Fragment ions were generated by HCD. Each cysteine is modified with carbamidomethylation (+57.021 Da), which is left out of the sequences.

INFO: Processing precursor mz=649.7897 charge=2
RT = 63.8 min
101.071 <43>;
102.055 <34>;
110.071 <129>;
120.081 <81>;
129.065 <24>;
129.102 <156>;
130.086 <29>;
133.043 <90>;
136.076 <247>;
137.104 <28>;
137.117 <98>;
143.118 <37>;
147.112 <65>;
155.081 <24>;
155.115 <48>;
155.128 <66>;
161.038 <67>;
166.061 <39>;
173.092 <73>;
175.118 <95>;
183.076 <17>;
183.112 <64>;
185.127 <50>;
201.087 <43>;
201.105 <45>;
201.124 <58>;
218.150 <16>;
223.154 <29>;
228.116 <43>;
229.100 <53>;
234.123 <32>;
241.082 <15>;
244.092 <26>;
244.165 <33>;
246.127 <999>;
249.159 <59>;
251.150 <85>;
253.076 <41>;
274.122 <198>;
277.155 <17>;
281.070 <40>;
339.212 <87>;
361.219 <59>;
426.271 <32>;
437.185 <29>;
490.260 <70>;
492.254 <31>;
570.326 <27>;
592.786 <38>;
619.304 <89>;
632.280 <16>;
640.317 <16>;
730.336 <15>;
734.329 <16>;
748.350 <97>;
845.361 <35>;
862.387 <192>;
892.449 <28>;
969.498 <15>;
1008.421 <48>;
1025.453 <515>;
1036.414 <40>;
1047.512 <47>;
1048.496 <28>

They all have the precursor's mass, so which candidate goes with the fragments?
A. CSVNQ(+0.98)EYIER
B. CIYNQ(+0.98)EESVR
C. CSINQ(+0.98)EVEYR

Which one? B, CIYNQ(+0.98)EESVR.

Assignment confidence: high
Assignments:
175.118	y1
361.219	y3
490.260	y4
619.304	y5
748.350	y6
862.387	y7
1025.453	y8
274.122	b2
437.185	b3
730.336	y6-H2O
845.361	y7-NH3
1008.421	y8-NH3
133.043	a1
246.127	a2
244.092	internal-NQ(+0.98)
249.159	internal-IY-CO
277.155	internal-IY
102.055	imm E
136.076	imm Y